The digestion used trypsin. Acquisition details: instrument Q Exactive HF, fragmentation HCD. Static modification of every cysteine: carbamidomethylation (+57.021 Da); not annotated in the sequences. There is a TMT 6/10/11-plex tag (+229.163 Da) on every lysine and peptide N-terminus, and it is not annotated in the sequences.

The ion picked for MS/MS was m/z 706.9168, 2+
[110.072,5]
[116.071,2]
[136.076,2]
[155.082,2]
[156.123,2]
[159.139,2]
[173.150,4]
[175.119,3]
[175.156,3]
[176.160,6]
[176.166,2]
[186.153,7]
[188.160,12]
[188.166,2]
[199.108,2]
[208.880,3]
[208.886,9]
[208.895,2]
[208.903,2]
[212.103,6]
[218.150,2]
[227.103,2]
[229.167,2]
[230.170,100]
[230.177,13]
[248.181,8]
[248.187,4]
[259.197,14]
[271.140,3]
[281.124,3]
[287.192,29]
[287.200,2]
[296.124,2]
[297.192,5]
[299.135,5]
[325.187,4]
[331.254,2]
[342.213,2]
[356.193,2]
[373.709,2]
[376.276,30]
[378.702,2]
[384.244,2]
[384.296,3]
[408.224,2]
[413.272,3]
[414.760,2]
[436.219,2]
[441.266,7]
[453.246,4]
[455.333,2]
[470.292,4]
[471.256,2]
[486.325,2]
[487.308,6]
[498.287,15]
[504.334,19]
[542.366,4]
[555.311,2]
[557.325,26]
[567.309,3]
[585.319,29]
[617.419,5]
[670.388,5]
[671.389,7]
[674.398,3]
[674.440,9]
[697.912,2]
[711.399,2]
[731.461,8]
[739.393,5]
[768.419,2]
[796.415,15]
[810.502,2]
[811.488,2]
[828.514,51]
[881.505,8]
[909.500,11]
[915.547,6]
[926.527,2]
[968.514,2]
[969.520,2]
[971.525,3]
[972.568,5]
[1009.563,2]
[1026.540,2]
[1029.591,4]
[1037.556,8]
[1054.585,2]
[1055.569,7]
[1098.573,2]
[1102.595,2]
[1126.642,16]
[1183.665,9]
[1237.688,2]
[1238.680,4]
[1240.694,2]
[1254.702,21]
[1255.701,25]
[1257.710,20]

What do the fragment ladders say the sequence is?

The 2+ precursor at m/z 706.9168 corresponds to a neutral mass of 1411.819 Da.

y series, C-terminal residue first, counted from water plus a proton (19.018):
y1 376.276: +357.258 = K(+229.16)
y2 504.334: +128.058 = Q
y3 617.419: +113.085 = L/I
y4 674.440: +57.021 = G
y5 731.461: +57.021 = G
y6 828.514: +97.053 = P
y7 915.547: +87.033 = S
y8 972.568: +57.021 = G
y9 1029.591: +57.023 = G
y10 1126.642: +97.051 = P
Mass difference, last y ion to MH+: 286.18 = G with the terminal +229.16

The b-ion series, read from the N-terminus, with a start of 1.007 (one proton):
b1 287.192: +286.185 = G with the terminal +229.16
b2 384.244: +97.052 = P
b3 441.266: +57.022 = G
b4 498.287: +57.021 = G
b5 585.319: +87.032 = S
b7 739.393: +154.074 = a gap that fits G + P (order open)
b8 796.415: +57.022 = G
b9 909.500: +113.085 = L/I
b10 1037.556: +128.056 = Q
What remains between the final b ion and the whole peptide (MH+, less water)? 357.26 = K(+229.16)

The matched peptide reads GPGGSPGGLQK and has a calculated mass of 1411.819 Da. The mass differences alone cannot distinguish L from I.

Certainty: 99%
Marked peaks: int PG = 155.082 | int PGG = 212.103 | whole tag = 230.170 | a1 = 259.197 | b1 = 287.192 | int PGGS = 299.135 | int PGGL = 325.187 | int GGLQ = 356.193 | y1 = 376.276 | b2 = 384.244 | a3 = 413.272 | y6^2+ = 414.760 | b3 = 441.266 | int PGGLQ = 453.246 | a4 = 470.292 | y2-H2O = 486.325 | y2-NH3 = 487.308 | b4 = 498.287 | y2 = 504.334 | y10-NH3^2+ = 555.311 | a5 = 557.325 | b5-H2O = 567.309 | b5 = 585.319 | y3 = 617.419 | y4 = 674.440 | prec-H2O^2+ = 697.912 | a7 = 711.399 | y5 = 731.461 | b7 = 739.393 | a8 = 768.419 | b8 = 796.415 | y6-NH3 = 811.488 | y6 = 828.514 | a9 = 881.505 | b9 = 909.500 | y7 = 915.547 | y8 = 972.568 | a10 = 1009.563 | y9 = 1029.591 | b10 = 1037.556 | y10 = 1126.642